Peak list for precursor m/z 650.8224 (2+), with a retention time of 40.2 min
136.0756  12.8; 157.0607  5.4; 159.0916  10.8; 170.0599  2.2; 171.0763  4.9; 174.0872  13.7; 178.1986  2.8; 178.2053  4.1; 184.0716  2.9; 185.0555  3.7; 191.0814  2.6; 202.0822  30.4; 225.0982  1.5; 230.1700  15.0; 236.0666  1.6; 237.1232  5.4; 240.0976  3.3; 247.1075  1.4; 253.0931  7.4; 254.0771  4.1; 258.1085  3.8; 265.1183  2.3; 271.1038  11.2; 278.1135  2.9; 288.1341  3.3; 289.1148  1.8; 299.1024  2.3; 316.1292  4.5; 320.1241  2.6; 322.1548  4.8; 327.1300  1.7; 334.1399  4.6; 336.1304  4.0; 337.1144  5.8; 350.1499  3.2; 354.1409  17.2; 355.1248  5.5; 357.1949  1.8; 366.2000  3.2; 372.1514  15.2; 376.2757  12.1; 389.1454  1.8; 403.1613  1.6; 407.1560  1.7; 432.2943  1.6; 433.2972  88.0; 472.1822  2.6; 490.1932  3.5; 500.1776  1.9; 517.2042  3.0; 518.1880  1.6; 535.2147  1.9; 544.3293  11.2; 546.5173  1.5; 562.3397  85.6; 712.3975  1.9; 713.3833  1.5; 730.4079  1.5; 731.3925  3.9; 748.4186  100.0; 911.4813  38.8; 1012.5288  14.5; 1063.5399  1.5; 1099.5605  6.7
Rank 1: NSSTYWEGK[+229.1629]
Reliability: secure, 99%
PTMs: a TMT 6/10/11-plex tag on K9; Backbone bonds with an ion: 7 of 8; Taxon: Mus musculus; Neutral mass: 1299.630 Da; Order not fixed by the main ion series: N1-S2
Fragment matches:
136.0756  12.8 (immonium Y); 157.0607  5.4 (unassigned); 159.0916  10.8 (immonium W); 170.0599  2.2 (unassigned); 171.0763  4.9 (unassigned); 174.0872  13.7 (a2); 178.1986  2.8 (unassigned); 178.2053  4.1 (unassigned); 184.0716  2.9 (b2-H2O); 185.0555  3.7 (b2-NH3); 191.0814  2.6 (unassigned); 202.0822  30.4 (b2); 225.0982  1.5 (unassigned); 230.1700  15.0 (tag ion); 236.0666  1.6 (unassigned); 237.1232  5.4 (internal TY-CO); 240.0976  3.3 (unassigned); 247.1075  1.4 (internal TY-H2O); 253.0931  7.4 (unassigned); 254.0771  4.1 (unassigned); 258.1085  3.8 (unassigned); 265.1183  2.3 (internal TY); 271.1038  11.2 (b3-H2O); 278.1135  2.9 (unassigned); 288.1341  3.3 (internal WE-CO); 289.1148  1.8 (b3); 299.1024  2.3 (unassigned); 316.1292  4.5 (internal WE); 320.1241  2.6 (unassigned); 322.1548  4.8 (internal YW-CO); 327.1300  1.7 (unassigned); 334.1399  4.6 (unassigned); 336.1304  4.0 (unassigned); 337.1144  5.8 (unassigned); 350.1499  3.2 (internal YW); 354.1409  17.2 (unassigned); 355.1248  5.5 (unassigned); 357.1949  1.8 (unassigned); 366.2000  3.2 (y4-NH3²⁺); 372.1514  15.2 (b4-H2O); 376.2757  12.1 (y1); 389.1454  1.8 (unassigned); 403.1613  1.6 (unassigned); 407.1560  1.7 (unassigned); 432.2943  1.6 (unassigned); 433.2972  88.0 (y2); 472.1822  2.6 (unassigned); 490.1932  3.5 (unassigned); 500.1776  1.9 (unassigned); 517.2042  3.0 (unassigned); 518.1880  1.6 (unassigned); 535.2147  1.9 (b5-H2O); 544.3293  11.2 (y3-H2O); 546.5173  1.5 (unassigned); 562.3397  85.6 (y3); 712.3975  1.9 (unassigned); 713.3833  1.5 (unassigned); 730.4079  1.5 (y4-H2O); 731.3925  3.9 (y4-NH3); 748.4186  100.0 (y4); 911.4813  38.8 (y5); 1012.5288  14.5 (y6); 1063.5399  1.5 (unassigned); 1099.5605  6.7 (y7)

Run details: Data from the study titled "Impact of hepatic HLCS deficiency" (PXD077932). The sample was obtained from Mus musculus. Cleaved with trypsin. The spectra come from Orbitrap Fusion Lumos, and fragmentation was by HCD.